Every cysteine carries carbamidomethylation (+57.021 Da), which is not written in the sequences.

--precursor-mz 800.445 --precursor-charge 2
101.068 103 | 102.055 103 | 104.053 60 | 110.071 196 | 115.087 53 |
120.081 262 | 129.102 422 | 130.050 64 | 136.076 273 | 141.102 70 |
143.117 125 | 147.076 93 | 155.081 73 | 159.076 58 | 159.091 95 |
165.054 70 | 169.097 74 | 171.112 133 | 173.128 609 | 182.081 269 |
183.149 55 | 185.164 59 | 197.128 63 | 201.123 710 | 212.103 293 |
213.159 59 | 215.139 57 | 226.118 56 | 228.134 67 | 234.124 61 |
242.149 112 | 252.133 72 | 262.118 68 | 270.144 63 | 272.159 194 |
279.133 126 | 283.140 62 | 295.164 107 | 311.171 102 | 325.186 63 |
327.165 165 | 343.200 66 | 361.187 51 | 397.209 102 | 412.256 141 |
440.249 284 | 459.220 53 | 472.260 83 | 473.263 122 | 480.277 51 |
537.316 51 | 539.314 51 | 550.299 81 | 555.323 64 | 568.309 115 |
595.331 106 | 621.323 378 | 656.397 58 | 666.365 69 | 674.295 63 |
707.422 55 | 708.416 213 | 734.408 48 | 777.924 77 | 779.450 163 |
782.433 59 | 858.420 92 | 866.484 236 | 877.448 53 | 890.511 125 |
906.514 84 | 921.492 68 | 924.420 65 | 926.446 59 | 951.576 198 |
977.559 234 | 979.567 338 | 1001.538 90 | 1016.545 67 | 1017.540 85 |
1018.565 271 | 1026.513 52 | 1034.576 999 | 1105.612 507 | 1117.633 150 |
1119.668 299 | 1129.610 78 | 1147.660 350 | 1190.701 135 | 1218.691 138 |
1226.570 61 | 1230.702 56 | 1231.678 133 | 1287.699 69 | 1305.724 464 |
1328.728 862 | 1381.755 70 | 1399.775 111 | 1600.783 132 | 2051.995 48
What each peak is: 182.081 = y1 | 295.164 = y2 | 621.323 = y6 | 734.408 = y7 | 890.511 = y8 | 1018.565 = y9 | 1117.633 = y10 | 1231.678 = y11 | 1328.728 = y12 | 1399.775 = y13 | 201.123 = b2 | 272.159 = b3 | 866.484 = b8 | 979.567 = b9 | 1305.724 = b13 | 1001.538 = y9-NH3 | 1381.755 = y13-H2O | 1230.702 = b12-H2O | 173.128 = a2 | 951.576 = a9 | 242.149 = int AGI | 252.133 = int PTA-H2O | 270.144 = int PTA | 283.140 = int APN | 311.171 = int PNV | 327.165 = int PTAG | 343.200 = int TAGI | 440.249 = int PTAGI | 595.331 = int PNVQR | 708.416 = int PNVQRI | 136.076 = Y immonium
ID: TVAPNVQRIPTAGIY (confidence 95%)
Theoretical neutral mass: 1598.8780 Da | Cleavages seen: 10 of 14 | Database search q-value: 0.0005 | Protein's organism: Mus musculus | Neutral mass: 1598.875 Da

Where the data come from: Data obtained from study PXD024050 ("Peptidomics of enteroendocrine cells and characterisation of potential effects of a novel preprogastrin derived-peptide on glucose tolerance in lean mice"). The analysed material came from Mus musculus. The workflow contained no protease digestion step. Mass spectrometer: Q Exactive.